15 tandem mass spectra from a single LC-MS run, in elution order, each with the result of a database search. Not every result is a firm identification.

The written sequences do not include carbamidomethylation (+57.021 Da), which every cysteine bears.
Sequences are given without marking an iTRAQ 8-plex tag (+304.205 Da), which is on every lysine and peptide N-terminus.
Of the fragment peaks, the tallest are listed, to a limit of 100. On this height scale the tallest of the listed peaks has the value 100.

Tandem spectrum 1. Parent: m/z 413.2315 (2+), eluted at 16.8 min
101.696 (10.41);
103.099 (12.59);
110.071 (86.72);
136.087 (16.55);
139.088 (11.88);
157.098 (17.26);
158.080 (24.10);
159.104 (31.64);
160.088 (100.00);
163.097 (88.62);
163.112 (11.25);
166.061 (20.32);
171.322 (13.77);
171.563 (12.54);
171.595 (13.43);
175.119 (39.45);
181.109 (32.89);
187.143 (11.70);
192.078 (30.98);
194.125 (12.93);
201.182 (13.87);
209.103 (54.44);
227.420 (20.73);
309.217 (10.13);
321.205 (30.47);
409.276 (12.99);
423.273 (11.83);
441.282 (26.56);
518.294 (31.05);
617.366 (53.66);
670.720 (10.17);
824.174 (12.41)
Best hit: not identified
Neutral mass: 824.448 Da

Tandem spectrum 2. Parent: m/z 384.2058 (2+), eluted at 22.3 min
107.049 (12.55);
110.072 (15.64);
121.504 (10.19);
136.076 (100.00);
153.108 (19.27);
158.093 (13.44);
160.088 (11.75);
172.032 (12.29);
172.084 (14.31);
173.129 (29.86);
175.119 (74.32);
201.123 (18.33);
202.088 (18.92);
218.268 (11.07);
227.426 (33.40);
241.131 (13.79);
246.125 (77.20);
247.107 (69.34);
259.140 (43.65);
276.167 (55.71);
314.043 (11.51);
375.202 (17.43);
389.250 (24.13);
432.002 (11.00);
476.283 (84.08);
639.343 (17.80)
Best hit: no reliable match
Neutral mass: 766.397 Da

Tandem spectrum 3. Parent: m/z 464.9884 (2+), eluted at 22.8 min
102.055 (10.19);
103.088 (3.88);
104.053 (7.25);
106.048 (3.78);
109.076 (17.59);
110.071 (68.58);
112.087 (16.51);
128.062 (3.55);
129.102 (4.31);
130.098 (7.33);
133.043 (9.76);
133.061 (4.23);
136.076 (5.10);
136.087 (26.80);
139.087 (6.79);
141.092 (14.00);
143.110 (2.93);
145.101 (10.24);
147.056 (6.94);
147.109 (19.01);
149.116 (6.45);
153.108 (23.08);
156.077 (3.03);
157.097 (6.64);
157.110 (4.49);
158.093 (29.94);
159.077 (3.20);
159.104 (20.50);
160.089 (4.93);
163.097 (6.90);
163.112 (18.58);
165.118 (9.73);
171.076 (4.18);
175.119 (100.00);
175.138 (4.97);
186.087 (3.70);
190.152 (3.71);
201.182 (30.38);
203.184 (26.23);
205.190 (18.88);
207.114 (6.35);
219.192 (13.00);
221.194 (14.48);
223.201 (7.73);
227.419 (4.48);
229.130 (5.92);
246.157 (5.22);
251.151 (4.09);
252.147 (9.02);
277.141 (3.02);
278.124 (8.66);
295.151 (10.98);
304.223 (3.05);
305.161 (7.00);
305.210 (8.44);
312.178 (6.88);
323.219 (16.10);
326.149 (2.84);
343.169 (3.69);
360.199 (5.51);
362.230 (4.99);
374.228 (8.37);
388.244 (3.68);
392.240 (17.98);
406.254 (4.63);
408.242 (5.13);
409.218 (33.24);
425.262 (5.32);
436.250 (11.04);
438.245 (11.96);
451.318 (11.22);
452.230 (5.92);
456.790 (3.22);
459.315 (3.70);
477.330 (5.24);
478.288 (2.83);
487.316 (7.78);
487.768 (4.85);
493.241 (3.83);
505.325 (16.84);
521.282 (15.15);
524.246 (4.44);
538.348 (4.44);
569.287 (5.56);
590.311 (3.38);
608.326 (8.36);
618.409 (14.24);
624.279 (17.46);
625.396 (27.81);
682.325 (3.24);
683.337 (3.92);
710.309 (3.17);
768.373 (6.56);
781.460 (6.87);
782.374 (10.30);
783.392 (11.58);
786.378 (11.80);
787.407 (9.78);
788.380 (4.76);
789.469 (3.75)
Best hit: no peptide assigned
Neutral mass: 927.962 Da

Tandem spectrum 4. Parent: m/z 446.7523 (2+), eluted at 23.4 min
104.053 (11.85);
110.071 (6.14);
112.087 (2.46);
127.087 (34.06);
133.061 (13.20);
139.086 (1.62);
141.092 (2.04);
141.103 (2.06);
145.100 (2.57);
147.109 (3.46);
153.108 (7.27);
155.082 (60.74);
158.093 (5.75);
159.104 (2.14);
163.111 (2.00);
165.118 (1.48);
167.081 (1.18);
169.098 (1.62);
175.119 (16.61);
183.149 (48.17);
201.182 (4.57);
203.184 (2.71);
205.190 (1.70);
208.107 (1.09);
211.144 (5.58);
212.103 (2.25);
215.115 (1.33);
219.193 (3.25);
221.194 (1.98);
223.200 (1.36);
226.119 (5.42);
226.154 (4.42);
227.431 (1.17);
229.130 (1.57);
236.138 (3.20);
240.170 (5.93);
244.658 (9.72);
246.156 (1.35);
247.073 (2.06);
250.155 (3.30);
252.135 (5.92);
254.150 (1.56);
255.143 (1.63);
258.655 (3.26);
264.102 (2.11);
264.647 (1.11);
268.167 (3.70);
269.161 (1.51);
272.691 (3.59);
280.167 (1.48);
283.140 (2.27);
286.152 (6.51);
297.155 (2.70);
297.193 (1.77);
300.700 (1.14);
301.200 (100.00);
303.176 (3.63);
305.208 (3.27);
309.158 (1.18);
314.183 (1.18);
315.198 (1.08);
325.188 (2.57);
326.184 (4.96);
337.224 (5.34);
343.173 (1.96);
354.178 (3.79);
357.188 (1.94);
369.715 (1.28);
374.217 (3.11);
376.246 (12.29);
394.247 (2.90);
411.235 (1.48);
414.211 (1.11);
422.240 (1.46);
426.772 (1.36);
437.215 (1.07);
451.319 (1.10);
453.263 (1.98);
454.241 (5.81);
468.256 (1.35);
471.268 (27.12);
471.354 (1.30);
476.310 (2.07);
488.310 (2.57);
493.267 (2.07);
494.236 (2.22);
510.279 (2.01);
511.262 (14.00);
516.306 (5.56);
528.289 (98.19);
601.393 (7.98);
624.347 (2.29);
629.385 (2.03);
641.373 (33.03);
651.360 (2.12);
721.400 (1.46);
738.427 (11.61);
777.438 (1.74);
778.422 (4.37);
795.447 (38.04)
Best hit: none found
Neutral mass: 891.490 Da

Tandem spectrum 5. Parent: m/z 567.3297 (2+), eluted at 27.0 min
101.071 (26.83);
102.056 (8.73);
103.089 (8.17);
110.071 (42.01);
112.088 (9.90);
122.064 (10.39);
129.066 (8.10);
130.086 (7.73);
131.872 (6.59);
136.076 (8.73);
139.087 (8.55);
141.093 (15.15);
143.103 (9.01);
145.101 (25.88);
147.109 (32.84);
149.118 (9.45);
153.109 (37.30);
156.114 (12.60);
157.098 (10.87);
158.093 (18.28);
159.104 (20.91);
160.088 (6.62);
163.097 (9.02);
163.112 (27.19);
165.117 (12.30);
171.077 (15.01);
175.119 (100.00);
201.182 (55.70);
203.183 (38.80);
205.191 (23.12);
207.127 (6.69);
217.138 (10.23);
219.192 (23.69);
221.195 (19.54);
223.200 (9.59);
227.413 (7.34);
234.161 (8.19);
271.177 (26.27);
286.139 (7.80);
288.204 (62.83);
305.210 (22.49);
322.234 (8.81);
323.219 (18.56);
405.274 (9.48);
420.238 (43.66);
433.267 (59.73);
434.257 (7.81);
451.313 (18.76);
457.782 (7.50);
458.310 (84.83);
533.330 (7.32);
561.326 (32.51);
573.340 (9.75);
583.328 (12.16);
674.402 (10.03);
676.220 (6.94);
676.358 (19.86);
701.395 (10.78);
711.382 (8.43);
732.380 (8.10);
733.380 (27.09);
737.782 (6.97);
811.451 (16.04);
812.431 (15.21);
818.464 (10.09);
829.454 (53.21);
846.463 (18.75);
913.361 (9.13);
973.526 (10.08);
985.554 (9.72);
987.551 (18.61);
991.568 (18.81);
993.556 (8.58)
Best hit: QQDGLLR
Reliability: 80%
Neutral mass: 1132.645 Da
Labelled peaks: immonium Q (101.071); immonium R-NH3 (112.088); y1-NH3 (158.093); y1 (175.119); y2-NH3 (271.177); int(DGL) (286.139); y2 (288.204); a1 (405.274); b1 (433.267); y4 (458.310); b2 (561.326); y5 (573.340); b3 (676.358); y6 (701.395); b4 (733.380); a5 (818.464); b5 (846.463)

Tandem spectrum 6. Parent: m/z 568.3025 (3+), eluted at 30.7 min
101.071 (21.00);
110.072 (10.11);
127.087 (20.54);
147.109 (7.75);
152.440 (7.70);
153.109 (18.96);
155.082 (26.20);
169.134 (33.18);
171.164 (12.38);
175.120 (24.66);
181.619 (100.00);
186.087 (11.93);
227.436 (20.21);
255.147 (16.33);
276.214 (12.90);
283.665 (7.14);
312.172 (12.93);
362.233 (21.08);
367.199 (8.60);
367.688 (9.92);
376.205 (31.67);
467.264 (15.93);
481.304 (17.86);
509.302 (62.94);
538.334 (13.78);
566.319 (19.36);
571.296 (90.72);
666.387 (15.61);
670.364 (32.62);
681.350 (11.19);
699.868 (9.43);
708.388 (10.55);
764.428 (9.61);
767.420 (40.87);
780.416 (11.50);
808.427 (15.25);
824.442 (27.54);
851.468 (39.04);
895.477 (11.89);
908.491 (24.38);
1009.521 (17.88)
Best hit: no peptide assigned
Neutral mass: 1701.886 Da

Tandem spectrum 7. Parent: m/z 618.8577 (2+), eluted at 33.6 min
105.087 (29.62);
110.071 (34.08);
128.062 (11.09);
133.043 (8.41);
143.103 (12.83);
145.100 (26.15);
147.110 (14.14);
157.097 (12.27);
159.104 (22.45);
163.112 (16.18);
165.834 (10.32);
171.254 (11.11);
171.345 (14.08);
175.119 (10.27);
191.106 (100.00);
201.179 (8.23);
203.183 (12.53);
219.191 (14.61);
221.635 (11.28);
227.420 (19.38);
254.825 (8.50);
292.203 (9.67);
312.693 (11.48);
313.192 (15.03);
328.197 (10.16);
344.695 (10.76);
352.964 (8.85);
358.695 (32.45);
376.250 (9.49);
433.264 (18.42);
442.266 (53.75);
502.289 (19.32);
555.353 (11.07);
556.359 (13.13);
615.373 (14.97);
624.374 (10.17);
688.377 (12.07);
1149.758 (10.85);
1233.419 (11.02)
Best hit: unidentified
Neutral mass: 1235.701 Da

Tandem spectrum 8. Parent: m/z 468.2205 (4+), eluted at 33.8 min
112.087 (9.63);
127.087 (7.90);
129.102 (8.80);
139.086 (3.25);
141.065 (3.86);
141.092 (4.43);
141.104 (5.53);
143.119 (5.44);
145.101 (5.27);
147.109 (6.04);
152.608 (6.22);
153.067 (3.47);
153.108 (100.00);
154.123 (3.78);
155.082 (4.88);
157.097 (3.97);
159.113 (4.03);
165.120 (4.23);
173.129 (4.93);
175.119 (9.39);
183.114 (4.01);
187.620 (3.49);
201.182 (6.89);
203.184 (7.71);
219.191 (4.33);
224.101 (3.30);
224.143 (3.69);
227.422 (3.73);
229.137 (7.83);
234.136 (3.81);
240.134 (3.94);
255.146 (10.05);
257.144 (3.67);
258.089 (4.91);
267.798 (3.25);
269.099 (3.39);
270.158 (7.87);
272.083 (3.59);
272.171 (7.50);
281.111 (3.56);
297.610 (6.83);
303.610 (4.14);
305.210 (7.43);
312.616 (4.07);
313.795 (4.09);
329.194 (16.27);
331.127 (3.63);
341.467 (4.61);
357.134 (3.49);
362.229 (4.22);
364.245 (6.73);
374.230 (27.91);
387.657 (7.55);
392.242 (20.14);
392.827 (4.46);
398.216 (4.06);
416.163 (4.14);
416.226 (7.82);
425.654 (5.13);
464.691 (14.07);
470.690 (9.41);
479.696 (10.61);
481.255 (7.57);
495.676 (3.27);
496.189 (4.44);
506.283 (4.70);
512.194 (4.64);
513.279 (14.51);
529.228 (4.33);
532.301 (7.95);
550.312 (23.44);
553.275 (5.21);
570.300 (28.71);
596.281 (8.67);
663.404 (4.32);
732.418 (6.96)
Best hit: no reliable match
Neutral mass: 1868.853 Da

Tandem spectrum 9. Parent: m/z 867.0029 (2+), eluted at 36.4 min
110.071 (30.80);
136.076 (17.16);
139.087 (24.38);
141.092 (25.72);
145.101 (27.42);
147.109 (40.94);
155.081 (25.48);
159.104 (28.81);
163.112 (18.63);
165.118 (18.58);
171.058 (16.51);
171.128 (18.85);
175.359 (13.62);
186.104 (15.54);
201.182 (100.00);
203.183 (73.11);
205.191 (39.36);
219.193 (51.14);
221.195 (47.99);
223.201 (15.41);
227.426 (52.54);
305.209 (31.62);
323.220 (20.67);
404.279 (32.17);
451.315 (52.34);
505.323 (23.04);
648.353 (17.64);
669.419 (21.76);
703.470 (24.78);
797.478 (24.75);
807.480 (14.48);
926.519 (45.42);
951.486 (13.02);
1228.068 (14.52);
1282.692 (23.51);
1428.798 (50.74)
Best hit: no peptide assigned
Neutral mass: 1731.991 Da

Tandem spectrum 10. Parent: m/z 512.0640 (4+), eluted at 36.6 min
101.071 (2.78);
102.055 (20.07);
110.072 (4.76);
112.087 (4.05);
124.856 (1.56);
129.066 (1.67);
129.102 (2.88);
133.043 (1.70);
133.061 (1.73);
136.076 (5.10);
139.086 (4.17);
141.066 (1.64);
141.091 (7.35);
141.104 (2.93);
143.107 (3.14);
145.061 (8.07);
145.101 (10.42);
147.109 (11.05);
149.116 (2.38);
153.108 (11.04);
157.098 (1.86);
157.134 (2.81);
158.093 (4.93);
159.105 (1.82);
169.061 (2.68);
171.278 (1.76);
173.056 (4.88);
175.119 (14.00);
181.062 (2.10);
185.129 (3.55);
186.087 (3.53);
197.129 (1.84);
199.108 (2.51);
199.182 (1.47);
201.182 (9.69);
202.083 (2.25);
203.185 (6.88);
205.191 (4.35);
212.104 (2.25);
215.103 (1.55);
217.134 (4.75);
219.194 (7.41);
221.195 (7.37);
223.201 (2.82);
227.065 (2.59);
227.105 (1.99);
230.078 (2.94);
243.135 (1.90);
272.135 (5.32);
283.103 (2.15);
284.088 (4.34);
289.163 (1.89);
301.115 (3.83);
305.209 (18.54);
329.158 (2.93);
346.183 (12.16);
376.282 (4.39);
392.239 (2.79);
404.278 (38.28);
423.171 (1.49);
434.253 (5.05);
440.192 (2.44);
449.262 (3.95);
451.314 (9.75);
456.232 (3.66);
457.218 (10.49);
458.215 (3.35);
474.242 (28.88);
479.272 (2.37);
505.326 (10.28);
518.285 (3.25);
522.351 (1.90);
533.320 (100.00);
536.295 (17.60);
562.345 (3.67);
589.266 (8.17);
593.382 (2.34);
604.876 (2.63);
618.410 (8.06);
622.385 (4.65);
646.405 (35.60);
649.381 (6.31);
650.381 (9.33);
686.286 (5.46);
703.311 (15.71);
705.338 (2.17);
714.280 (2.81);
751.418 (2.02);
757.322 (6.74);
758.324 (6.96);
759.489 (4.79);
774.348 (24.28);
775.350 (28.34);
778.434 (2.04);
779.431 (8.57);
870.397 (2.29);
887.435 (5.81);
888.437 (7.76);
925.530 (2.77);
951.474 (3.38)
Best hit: unassigned
Neutral mass: 2044.227 Da
Seems to contain ions of: VEIIANDQGNR, 3+, precursor 511.61. Ions: y1 (175.119); y2 (289.163); y3 (346.183); y4 (474.242); b2 (533.320); y5 (589.266); b3 (646.405); y6 (703.311); b4 (759.489); y7 (774.348); y8 (887.435)

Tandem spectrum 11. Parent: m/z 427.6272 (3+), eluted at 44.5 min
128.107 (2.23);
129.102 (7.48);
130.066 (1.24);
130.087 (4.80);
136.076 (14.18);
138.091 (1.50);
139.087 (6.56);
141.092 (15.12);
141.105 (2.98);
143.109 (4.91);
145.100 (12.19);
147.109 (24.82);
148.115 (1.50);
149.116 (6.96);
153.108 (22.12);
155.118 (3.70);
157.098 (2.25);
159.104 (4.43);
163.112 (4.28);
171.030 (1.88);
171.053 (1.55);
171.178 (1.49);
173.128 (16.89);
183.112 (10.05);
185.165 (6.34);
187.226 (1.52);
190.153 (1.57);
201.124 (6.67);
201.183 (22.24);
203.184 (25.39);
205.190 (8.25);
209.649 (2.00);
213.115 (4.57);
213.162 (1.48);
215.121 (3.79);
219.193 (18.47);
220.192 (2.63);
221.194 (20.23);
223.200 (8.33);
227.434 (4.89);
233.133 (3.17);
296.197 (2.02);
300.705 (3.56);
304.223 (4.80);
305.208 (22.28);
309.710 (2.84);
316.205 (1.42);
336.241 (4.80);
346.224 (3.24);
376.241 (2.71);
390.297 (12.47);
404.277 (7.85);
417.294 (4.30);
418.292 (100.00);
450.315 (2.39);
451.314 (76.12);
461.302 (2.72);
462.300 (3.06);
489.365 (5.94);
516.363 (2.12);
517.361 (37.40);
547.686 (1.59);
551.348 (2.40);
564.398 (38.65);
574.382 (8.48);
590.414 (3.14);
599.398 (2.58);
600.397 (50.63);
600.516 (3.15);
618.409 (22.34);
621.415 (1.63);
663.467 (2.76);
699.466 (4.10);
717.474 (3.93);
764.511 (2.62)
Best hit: not identified
Neutral mass: 1279.860 Da

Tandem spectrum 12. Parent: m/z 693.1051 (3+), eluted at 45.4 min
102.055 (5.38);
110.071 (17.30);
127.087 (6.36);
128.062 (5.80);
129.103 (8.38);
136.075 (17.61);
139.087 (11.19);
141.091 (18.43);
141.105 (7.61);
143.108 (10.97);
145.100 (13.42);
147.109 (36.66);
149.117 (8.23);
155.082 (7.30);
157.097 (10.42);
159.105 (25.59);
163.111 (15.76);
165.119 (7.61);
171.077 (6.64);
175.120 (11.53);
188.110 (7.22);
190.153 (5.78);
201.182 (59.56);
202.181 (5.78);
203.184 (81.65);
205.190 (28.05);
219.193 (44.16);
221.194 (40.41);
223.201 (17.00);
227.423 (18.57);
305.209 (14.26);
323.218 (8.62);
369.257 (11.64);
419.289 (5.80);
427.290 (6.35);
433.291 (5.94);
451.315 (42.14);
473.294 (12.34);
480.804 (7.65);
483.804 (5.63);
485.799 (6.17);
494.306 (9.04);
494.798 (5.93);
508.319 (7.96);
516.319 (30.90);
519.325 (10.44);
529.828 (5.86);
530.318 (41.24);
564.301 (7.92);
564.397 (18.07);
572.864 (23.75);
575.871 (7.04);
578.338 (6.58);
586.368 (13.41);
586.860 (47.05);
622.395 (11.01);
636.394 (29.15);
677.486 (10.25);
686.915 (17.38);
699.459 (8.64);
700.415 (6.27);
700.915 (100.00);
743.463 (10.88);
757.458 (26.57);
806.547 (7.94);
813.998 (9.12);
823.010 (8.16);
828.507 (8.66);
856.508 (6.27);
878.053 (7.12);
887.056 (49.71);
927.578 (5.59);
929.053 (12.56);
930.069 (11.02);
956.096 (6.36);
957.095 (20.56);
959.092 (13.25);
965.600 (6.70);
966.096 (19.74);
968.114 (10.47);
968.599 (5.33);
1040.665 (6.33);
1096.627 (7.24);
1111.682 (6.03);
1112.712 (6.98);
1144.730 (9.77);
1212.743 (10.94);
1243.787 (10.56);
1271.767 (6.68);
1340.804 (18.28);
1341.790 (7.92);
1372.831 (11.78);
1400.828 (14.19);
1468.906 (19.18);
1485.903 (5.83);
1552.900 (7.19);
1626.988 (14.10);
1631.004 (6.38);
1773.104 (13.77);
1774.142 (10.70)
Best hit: not identified
Neutral mass: 2076.293 Da

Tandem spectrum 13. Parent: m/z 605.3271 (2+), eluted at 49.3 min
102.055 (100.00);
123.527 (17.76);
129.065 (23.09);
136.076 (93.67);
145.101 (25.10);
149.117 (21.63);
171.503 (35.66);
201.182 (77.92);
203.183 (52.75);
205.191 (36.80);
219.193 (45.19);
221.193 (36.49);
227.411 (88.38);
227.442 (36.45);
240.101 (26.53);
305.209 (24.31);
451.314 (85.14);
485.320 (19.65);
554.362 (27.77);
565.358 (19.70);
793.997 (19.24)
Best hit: no reliable match
Neutral mass: 1208.640 Da

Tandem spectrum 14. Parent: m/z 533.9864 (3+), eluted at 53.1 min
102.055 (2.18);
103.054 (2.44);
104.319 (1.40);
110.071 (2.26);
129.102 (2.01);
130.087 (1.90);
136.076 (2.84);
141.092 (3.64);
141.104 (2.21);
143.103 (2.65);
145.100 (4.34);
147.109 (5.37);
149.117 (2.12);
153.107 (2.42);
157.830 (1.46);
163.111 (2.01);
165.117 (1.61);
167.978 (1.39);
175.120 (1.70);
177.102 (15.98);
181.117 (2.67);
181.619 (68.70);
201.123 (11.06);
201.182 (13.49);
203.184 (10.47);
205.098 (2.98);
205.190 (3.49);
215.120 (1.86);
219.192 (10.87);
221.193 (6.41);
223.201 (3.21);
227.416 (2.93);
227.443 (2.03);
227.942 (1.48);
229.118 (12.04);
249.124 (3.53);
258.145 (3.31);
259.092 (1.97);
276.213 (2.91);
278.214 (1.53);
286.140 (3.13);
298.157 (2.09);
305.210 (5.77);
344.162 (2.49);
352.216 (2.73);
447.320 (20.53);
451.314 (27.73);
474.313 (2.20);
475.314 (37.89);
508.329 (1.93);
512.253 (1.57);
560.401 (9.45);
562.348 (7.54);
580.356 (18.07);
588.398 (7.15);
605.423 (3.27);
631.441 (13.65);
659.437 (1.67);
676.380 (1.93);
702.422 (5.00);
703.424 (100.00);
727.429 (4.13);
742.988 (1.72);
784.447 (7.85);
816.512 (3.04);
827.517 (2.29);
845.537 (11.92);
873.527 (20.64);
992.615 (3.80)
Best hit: AVDIIGFEK
Reliability: 80%
Also possible: AVIDIGFEK [5%]
The order of two neighbouring residues is in doubt.
Neutral mass: 1598.937 Da
Labelled peaks (first sequence): immonium E (102.055); int(DI-CO) (201.123); int(DI) (229.118); cleaved tag (305.210); a2 (447.320); y1 (451.314); b2 (475.314); a3 (562.348); y2 (580.356); b4 (703.424); y3 (727.429); y4 (784.447); b5 (816.512); a6 (845.537); b6 (873.527)

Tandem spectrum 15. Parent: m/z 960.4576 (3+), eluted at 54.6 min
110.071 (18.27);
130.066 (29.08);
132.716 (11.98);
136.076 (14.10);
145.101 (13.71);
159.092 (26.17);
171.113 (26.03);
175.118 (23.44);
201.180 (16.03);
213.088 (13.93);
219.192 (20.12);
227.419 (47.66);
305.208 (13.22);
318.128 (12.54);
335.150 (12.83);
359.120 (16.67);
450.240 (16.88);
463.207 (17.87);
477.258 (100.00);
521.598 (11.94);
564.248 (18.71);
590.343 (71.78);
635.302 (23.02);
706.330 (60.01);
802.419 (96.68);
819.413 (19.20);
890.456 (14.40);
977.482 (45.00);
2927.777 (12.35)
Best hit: GDLPDPMGTGLDQDWSAIAATQCR
Reliability: 99%
Intensity explained: 66%
Backbone bonds with an ion: 10 of 23
Neutral mass: 2878.351 Da
Labelled peaks: immonium W (159.092); int(GL) (171.113); y1 (175.118); int(PD) (213.088); y2 (335.150); int(DQD) (359.120); y3 (463.207); b2 (477.258); b3 (590.343); y6 (706.330); b5 (802.419); y7 (819.413); y8 (890.456); y9 (977.482)

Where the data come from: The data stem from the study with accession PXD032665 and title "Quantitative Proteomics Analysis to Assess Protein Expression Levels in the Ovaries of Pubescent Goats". The sample comes from Capra hircus. Sample conditions: strain: Anhui white goat; material: ovary; itraq mix: prepubertal and pubertal ovaries. Enzymatic digestion was performed using trypsin. Instrument | Q Exactive HF.